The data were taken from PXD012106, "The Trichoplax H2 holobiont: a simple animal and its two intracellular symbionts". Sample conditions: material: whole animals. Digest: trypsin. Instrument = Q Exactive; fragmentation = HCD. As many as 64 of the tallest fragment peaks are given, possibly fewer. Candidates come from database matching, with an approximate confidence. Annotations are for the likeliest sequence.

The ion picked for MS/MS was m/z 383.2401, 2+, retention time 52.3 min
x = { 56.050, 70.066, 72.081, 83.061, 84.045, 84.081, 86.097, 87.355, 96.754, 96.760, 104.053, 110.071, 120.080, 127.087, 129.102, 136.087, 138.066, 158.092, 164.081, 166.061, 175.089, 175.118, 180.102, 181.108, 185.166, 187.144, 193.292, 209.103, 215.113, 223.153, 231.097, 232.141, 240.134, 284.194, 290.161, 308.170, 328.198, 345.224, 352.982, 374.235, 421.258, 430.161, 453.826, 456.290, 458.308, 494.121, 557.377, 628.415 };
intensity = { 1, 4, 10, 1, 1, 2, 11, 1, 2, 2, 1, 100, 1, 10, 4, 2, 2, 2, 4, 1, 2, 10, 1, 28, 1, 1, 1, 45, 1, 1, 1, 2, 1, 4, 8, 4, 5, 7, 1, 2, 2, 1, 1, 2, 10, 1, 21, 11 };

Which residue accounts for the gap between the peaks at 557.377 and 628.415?
Gap of 71.038 observed, consistent with residue mass 71.037 for alanine (A).

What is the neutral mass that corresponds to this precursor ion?
Neutral mass = 2 × (m/z − 1.00728) = 764.466 Da.

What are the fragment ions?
{"y1": 175.118, "y2": 232.141, "y3": 345.224, "y4": 458.308, "y5": 557.377, "y6": 628.415, "b2": 209.103, "b3": 308.170, "b4": 421.258, "y1-NH3": 158.092, "y2-NH3": 215.113, "y3-NH3": 328.198, "b3-H2O": 290.161, "a2": 181.108, "precursor-H2O++": 374.235, "imm V": 72.081, "imm L/I": 86.097, "imm H": 110.071}

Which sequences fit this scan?
- HAVILGR 99%

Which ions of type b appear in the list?
b2, b3 and b4.

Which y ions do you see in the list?
y1, y2, y3, y4, y5 and y6.